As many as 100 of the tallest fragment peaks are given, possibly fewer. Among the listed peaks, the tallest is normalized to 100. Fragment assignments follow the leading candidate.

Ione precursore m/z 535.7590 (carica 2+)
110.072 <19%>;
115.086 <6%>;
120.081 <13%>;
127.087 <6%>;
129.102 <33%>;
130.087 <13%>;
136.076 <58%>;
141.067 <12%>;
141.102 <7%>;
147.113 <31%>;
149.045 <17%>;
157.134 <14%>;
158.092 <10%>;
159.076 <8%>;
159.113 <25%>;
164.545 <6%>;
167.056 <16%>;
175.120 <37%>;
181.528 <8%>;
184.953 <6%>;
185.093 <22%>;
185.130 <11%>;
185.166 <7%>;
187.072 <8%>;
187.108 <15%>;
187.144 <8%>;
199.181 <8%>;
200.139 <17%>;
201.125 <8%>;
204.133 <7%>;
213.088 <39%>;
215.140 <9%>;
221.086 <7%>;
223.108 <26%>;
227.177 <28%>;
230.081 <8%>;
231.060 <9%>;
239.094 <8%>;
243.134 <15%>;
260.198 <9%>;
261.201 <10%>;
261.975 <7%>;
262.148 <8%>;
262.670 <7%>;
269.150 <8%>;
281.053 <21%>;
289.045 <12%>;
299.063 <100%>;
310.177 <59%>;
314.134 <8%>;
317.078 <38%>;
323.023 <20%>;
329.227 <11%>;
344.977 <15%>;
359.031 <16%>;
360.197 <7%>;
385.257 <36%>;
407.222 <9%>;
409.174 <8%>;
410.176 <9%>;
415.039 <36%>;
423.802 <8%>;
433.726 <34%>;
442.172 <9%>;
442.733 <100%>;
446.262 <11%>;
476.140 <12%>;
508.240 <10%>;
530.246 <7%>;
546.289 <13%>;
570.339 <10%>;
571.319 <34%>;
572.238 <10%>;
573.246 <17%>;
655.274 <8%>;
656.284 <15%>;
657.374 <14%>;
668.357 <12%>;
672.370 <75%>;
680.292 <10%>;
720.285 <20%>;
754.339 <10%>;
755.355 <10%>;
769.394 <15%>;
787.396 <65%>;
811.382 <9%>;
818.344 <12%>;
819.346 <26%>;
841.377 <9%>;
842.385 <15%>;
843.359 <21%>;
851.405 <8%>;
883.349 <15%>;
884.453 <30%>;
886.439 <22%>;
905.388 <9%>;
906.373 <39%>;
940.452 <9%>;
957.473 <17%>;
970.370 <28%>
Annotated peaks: {"175.120": "y1 +R", "385.257": "y3 +PI", "571.319": "y5 +GE", "672.370": "y6 +T", "787.396": "y7 +D", "884.453": "y8 +P", "442.733": "y8(2+)", "187.072": "b2 +AD", "158.092": "y1-NH3", "433.726": "y8-H2O(2+)", "159.076": "a2", "314.134": "int PDT"}
ID: ADPDTGEPIR - confident, 99%
Formula: C44H71N13O18
Monoisotopic mass: 1069.5040 Da
Bonds covered: 6 of 9
Residues whose order the peaks leave open: A1-D2, G6-E7, P8-I9

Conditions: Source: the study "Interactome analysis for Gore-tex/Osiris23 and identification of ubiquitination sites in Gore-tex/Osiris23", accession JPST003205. The biological material was derived from Drosophila melanogaster. Sample details: strain: Schneider 2 (S2) cells; material: cultured cells; medium: Sf-900II serum-free medium. The protease used was trypsin.